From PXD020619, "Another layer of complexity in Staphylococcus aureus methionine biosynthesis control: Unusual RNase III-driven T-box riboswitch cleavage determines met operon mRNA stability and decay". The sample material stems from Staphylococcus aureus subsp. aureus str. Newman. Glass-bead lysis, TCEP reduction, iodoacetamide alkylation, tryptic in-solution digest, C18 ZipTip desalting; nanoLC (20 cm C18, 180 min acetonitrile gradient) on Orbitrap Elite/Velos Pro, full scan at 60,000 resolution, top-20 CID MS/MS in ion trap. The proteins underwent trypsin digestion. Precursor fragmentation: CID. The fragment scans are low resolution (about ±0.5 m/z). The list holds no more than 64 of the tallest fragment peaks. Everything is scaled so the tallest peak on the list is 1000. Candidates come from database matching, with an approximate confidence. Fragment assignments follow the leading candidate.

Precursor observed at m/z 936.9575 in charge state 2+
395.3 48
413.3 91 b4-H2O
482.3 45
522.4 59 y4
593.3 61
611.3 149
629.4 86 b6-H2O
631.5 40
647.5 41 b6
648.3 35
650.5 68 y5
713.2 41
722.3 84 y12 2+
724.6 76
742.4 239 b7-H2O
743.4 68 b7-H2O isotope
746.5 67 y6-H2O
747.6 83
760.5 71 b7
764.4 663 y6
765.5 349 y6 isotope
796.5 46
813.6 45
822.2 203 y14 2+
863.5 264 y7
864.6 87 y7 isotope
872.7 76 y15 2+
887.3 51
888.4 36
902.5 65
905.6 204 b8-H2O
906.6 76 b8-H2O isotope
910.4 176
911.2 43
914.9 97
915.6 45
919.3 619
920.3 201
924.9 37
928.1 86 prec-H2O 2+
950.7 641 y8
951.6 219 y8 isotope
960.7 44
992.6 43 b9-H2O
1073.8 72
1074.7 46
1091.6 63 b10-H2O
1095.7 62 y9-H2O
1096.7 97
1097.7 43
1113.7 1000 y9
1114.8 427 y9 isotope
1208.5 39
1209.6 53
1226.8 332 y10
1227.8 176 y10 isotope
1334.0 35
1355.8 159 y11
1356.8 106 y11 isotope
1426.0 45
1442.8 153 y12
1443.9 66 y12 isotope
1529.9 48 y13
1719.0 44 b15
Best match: ETLSSEIYSVNQTEHK[+8.0142], 99%
Modifications: a heavy SILAC label on K16; Precursor mass error: +0.6 ppm; Explained intensity: 72%; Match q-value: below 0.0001; Source protein: DNA mismatch repair protein MutS (mutS, A6QGJ4); Taxon: Staphylococcus aureus; Observed mass: 1871.900 Da; Stretches of unproven order: T13-H15